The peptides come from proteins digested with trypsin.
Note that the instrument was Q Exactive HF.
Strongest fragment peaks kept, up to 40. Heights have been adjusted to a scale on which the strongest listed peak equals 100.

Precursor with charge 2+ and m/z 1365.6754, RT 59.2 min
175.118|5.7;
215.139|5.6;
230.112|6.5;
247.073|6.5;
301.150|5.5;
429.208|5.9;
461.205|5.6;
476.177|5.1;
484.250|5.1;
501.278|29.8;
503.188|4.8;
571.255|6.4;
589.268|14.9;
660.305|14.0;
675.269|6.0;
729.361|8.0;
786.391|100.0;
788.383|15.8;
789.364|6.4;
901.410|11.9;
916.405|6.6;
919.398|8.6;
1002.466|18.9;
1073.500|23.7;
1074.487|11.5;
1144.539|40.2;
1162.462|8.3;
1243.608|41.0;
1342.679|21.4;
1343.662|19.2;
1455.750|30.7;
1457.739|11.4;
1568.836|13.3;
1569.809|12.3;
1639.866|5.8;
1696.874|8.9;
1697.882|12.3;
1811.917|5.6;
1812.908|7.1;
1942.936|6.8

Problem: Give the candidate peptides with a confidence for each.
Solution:
  N(deam)MITGAAQMDGAILVVAATDGPMPQTR (90%)

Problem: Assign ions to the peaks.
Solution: 786.391: y7+ | 1243.608: y12+ | 1144.539: y11+ | 1455.750: y14+ | 501.278: y4+ | 1073.500: y10+ | 1342.679: y13+ | 1002.466: y9+ | 589.268: b6+ | 660.305: b7+ | 1568.836: y15+ | 1697.882: y17+ 13C | 901.410: y8+ | 1696.874: y17+ | 919.398: b9+ | 729.361: y6+ | 1812.908: b19-NH3+ | 1942.936: y19+ | 230.112: internal QT | 247.073: b2+ | 571.255: b6-H2O+ | 1639.866: y16+ | 175.118: y1+ | 461.205: b4+ | 1811.917: y18+ | 215.139: internal IT | 301.150: internal TGAA | 484.250: y4-NH3+

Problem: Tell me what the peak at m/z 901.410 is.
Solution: m/z 901.410 is assigned as y8+, that is, the last 8 residues (DGPMPQTR), charge 1+.